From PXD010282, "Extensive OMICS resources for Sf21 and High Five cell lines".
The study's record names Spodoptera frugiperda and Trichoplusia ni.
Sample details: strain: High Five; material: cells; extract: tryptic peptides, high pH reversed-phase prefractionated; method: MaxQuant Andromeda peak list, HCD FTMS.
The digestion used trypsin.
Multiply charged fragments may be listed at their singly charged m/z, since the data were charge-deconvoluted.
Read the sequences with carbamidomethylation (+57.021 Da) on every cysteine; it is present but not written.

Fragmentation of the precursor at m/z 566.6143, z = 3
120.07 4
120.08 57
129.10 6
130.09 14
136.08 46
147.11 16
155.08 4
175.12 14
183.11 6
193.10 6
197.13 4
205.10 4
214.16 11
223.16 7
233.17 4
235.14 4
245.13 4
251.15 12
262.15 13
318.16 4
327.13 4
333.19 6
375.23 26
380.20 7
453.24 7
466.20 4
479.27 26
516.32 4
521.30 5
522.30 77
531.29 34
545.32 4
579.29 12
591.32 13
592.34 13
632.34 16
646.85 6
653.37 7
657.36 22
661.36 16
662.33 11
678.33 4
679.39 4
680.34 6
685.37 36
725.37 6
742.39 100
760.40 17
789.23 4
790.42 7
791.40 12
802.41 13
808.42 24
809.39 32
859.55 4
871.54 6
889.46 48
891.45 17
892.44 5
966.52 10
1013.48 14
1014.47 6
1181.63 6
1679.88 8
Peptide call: IAHEQTEFGYFLSR (99%)
Precursor mass error: +0.1 ppm; Explained intensity: 54%; Bonds covered: 9 of 13; Residues whose order the peaks leave open: I1-Q5
Peak labels: y1 175.12, y2 262.15, y3 375.23, y4 522.30, y5 685.37, y6 742.39, y7 889.46, b5 579.29, b6 680.34, b7 809.39, b9 1013.48, y2-17 245.13, y6-17 725.37, b6-18 662.33, int(FG) 205.10, int(AHEQ) 466.20, immonium F 120.08, immonium Y 136.08